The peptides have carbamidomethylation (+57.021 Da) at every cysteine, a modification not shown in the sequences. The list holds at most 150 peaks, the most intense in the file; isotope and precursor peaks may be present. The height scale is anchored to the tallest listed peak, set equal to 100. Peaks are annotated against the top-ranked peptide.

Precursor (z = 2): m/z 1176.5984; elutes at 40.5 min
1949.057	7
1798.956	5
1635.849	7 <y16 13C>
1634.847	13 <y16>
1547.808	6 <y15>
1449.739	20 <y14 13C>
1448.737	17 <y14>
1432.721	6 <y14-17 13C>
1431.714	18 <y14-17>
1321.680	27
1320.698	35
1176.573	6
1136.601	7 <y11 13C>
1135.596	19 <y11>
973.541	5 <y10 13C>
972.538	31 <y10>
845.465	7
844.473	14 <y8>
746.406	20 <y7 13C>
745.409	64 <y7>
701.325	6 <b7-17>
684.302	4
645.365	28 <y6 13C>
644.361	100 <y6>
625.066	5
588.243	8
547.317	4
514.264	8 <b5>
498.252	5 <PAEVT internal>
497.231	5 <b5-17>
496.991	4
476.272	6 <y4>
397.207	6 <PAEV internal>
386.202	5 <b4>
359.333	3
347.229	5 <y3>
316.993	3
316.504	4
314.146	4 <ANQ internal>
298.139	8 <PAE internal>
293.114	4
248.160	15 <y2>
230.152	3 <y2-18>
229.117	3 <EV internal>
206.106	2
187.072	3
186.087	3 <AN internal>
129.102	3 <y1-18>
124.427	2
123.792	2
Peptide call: LSANQGFSVQGQYGAVTPAEVTK [0.99]
Modifications: none | Formula: C103H162N28O35 | Cleavages seen: 13 of 22 | From protein: Poly(rC)-binding protein 4 (PCBP4, P57723)

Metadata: Origin (species): Homo sapiens. Method used for fragmentation: HCD.